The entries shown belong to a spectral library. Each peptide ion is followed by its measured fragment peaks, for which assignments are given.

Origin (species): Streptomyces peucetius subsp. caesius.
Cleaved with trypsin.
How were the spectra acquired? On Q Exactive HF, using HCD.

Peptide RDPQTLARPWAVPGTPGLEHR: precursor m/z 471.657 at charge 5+
(169.133, 12) int(VP-CO)
(171.113, 8) int(AV)
(175.119, 79) y(1)
(183.112, 12)
(185.128, 7) int(LA)
(187.144, 7)
(197.128, 11) int(VP)
(199.108, 8) int(TP)
(201.123, 14)
(210.124, 18)
(211.108, 7)
(211.145, 8)
(212.103, 13)
(213.087, 18) int(DP)
(226.119, 11) int(PQ)
(227.104, 8)
(228.135, 12)
(238.118, 13) int(PGT-H2O)
(246.181, 16)
(249.124, 15) b(4)++
(253.093, 10)
(255.108, 10) b(2)-NH3
(256.128, 33) int(PGT)
(260.198, 14)
(272.136, 67) b(2)
(288.203, 9)
(293.663, 13)
(301.128, 15)
(304.161, 10)
(312.178, 51) y(2)
(321.839, 14) y(9)+++
(326.173, 8)
(327.131, 18)
(337.150, 15)
(354.693, 51) y(6)++
(355.202, 19)
(358.173, 12)
(359.241, 27)
(374.242, 10)
(375.198, 27)
(386.215, 38)
(396.212, 31) y(7)-H2O++
(405.218, 7) y(7)++
(412.219, 8)
(422.241, 7)
(441.221, 25) y(3)
(443.262, 7)
(450.235, 7)
(454.227, 8)
(454.280, 8)
(455.263, 16)
(469.761, 8) b(8)++
(473.297, 48)
(474.269, 32)
(482.256, 21) y(9)++
(497.245, 21) b(4)
(507.779, 11)
(529.291, 20)
(554.312, 21)
(568.317, 8)
(571.315, 11)
(580.284, 7) b(5)-H2O
(582.318, 13)
(586.320, 61) y(16)+++
(587.339, 23)
(592.832, 8)
(597.329, 11)
(598.266, 16)
(602.815, 7) b(10)-NH3++
(611.327, 69) y(5)
(616.263, 12)
(623.840, 9)
(624.342, 19)
(629.332, 8)
(632.850, 72)
(634.347, 8)
(635.835, 8)
(637.844, 16) b(11)-H2O++
(638.340, 19) b(11)-NH3++
(646.848, 58) b(11)++
(673.377, 8)
(681.382, 8)
(682.391, 13)
(685.383, 9)
(687.376, 14) b(12)-H2O++
(694.388, 10)
(695.399, 13)
(696.390, 13)
(708.380, 100) y(6)
(711.352, 15)
(725.411, 14)
(729.356, 22)
(802.469, 7)
(807.467, 8)
(844.483, 15)
(866.447, 21) y(8)
(896.447, 10)
(963.508, 11) y(9)
(993.565, 8)
(1025.498, 7)
Chance of being right: 0.99

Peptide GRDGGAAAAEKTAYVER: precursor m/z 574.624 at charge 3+
(129.103, 100)
(129.481, 10)
(130.086, 14)
(147.113, 25)
(159.077, 10)
(173.128, 19)
(175.119, 41) y(1)
(183.624, 14)
(224.209, 24)
(224.235, 28)
(240.134, 34)
(267.391, 10)
(301.513, 31)
(427.247, 33)
(557.286, 17)
(566.292, 20) y(4)
(585.271, 34) b(7)
(628.317, 26) a(8)
(637.330, 39) y(5)
(656.309, 42) b(8)
(699.349, 32) a(9)
(727.349, 38) b(9)
(735.379, 22)
(738.375, 87) y(6)
(828.400, 22) a(10)
(856.391, 27) b(10)
(866.476, 24) y(7)
(947.497, 16)
(995.510, 13) y(8)
(1505.515, 12)
Chance of being right: 0.99

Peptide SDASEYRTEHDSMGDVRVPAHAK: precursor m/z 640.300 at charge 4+
(176.234, 5)
(186.125, 12)
(187.071, 5)
(200.140, 10) y(2)-H2O
(201.123, 13) y(2)-NH3
(203.067, 36) b(2)
(203.123, 17)
(204.136, 12)
(218.150, 37) y(2)
(224.663, 11)
(224.688, 23)
(226.121, 6)
(228.136, 10)
(240.136, 6)
(253.167, 7)
(256.129, 6)
(257.163, 7)
(258.145, 14)
(268.167, 11) int(VPA)
(272.173, 16)
(274.104, 8) b(3)
(276.157, 8)
(290.163, 6)
(301.515, 14)
(316.703, 7)
(325.190, 7)
(326.147, 22)
(330.701, 12)
(333.180, 10)
(346.146, 11)
(367.198, 10)
(382.247, 7)
(420.205, 7)
(425.254, 39)
(439.275, 71) y(8)++
(442.277, 16)
(446.722, 6)
(448.261, 6)
(482.236, 34)
(495.340, 6)
(508.254, 11)
(509.255, 13)
(510.249, 9)
(522.271, 22)
(523.346, 11)
(524.783, 9)
(525.209, 8)
(525.297, 6) y(10)++
(527.273, 6)
(539.752, 41)
(541.278, 11)
(545.741, 7)
(588.751, 7) b(10)++
(589.831, 7)
(592.289, 18)
(593.307, 6)
(594.351, 6)
(596.358, 42)
(603.322, 8)
(604.339, 7)
(612.366, 7)
(618.305, 7)
(621.335, 18)
(622.363, 100) y(6)
(631.339, 8)
(634.325, 10) y(12)++
(634.837, 10)
(636.323, 7)
(646.765, 7)
(660.400, 12)
(689.788, 7) b(12)++
(707.314, 18)
(713.664, 9)
(733.360, 9) y(19)+++
(746.428, 8)
(747.403, 18)
(762.699, 7)
(764.362, 7)
(786.045, 15) y(21)+++
(833.446, 12)
(834.454, 17)
(838.418, 11)
(841.324, 9) b(15)++
(892.433, 19)
(947.518, 7)
(963.460, 10)
(979.545, 6)
(1011.499, 10)
(1018.491, 16)
(1019.504, 36)
(1021.506, 8)
(1039.439, 11) b(9)
(1047.554, 8)
(1048.547, 13)
(1049.571, 9) y(10)
(1076.545, 15)
(1078.501, 24)
Chance of being right: 0.99

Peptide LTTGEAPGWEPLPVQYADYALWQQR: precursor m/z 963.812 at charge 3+
(201.086, 11) int(EA)
(207.113, 7) int(YA-CO)
(211.144, 10) int(PL)
(214.155, 9)
(215.140, 7) b(2)
(228.135, 7) int(VQ)
(235.108, 5) int(YA)
(247.108, 6)
(257.125, 6) int(QQ)
(258.108, 11) int(GEA)
(264.135, 9)
(286.150, 8) y(2)-NH3
(286.179, 6)
(288.120, 8) int(TGE)
(298.176, 5) b(3)-H2O
(301.501, 8)
(303.178, 31) y(2)
(313.166, 6)
(325.187, 79) int(PVQ)
(327.200, 5)
(341.160, 23) int(PGW)
(350.134, 15) int(YAD)
(359.156, 10) int(TGEA)
(363.167, 7) int(QYA)
(377.215, 8)
(396.200, 6)
(407.266, 8) int(PLPV)
(414.210, 11) y(3)-NH3
(424.185, 9)
(431.237, 57) y(3)
(442.200, 16)
(452.192, 5)
(455.261, 7)
(460.193, 11)
(470.203, 60) int(PGWE)
(478.195, 8) int(QYAD)
(484.243, 7) b(5)-H2O
(488.258, 10)
(490.300, 21)
(502.250, 8) b(5)
(518.298, 7)
(528.265, 5)
(535.325, 6) int(PLPVQ)
(537.269, 15)
(541.242, 8)
(545.293, 6) a(6)
(555.278, 23) b(6)-H2O
(559.288, 8) int(PVQYA)
(567.257, 10) int(PGWEP)
(568.345, 9)
(573.290, 19) b(6)
(583.285, 9)
(583.819, 5)
(600.289, 17) y(4)-NH3
(605.327, 7)
(617.316, 100) y(4)
(652.344, 7)
(653.346, 7)
(674.315, 21) int(PVQYAD)
(680.341, 31) int(PGWEPL)
(698.379, 7)
(712.346, 8) y(11)-H2O++
(713.375, 8) y(5)-NH3
(730.400, 63) y(5)
(801.438, 56) y(6)
(819.408, 8) y(13)++
(849.451, 5)
(876.468, 10)
(877.444, 5)
(884.450, 9)
(895.432, 9) b(9)-H2O
(906.471, 31)
(913.441, 21) b(9)
(947.478, 5) y(7)-NH3
(977.505, 21)
(987.546, 9)
(1004.523, 9)
(1006.475, 5)
(1024.475, 12) b(10)-H2O
(1042.485, 32) b(10)
(1076.575, 5)
(1079.528, 58) y(8)
(1133.584, 12)
(1134.598, 15)
(1150.565, 65) y(9)
(1167.602, 6)
(1220.625, 13)
(1221.637, 14)
(1234.600, 7)
(1252.625, 26) b(12)
(1313.628, 53) y(10)
(1353.667, 6)
(1424.672, 15) y(11)-NH3
(1441.689, 25) y(11)
(1448.746, 6) b(14)
(1540.751, 8) y(12)
(1541.780, 6)
(1637.812, 34) y(13)
(1847.963, 9)
(1848.937, 10)
Chance of being right: 0.99